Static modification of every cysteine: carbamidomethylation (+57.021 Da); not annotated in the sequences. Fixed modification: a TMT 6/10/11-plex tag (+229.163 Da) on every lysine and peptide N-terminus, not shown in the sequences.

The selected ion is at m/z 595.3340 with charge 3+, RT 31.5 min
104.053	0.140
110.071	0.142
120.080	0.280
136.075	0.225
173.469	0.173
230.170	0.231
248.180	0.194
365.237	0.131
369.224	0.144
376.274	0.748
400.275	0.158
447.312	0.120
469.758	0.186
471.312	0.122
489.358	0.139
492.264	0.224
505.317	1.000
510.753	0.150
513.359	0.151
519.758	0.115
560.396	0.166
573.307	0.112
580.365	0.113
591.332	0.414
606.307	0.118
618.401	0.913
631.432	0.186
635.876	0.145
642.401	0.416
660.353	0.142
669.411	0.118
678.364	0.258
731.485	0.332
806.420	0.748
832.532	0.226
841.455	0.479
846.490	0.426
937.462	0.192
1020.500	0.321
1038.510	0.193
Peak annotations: y3 +PPR = 369.22, y7 = 841.46, y8(2+) +P = 469.76, b2 +AV = 400.28, b3 +I = 513.36, b4 +E = 642.40, b6 +FG = 846.49, immonium F = 120.08, tag ion = 230.17
Proposed sequence: AVIEFGPPFEVPPR
Match confidence: 90%
Elemental formula: C83[13C]4H131N18[15N]O21; Mass error: -3.9 ppm; Bond coverage: 6 of 13; Measured neutral mass: 1782.980 Da; Residues the ladder does not order: A1-V2, F5-G6, P8-V11, P12-R14

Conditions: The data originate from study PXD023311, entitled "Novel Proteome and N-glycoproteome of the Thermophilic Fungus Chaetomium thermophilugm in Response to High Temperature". The sample was sourced from Thermochaetoides thermophila. Experimental condition: strain: CGMCC 3.17990; material: mycelium; medium: CCM medium; time: 3 days growth; temperature: 30, 50 and 55 °C mixed in one TMT set; fraction: 10. For digestion, trypsin was used. Fragmentation: HCD; instrument: Q Exactive Plus.